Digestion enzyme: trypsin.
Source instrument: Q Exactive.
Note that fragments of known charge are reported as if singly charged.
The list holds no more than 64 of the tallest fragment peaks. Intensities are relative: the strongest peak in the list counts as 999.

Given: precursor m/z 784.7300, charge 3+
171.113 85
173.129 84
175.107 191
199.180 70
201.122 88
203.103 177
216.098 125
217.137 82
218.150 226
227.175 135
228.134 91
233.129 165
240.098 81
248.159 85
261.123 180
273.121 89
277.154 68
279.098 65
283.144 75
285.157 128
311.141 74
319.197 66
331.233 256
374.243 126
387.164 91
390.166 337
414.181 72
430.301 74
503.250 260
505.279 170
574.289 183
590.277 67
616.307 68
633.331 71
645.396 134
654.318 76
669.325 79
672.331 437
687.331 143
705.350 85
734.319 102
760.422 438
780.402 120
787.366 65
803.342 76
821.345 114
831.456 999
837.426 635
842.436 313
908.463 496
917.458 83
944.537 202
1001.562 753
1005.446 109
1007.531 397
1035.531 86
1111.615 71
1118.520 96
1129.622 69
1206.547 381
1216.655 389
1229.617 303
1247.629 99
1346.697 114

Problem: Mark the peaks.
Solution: y2 (218.150), y3 (331.233), y4 (430.301), y6 (645.396), y7 (760.422), y8 (831.456), y9 (944.537), y10 (1001.562), y11 (1129.622), y12 (1216.655), b2 (203.103), b6 (705.350), y2-NH3 (201.122), y11-H2O (1111.615), b6-H2O (687.331), b9-H2O (1005.446), b10-H2O (1118.520), a2 (175.107), int. SQG (273.121), int. PYE (390.166), int. PYEI (503.250), int. PYEIA (574.289), int. PYEIAC[Carbamidomethyl] (734.319)

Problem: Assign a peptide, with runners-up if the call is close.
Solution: TTPYEIAC[Carbamidomethyl]SISQGLADNTVIAK
Confidence: confident

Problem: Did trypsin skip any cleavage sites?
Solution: Count: 0.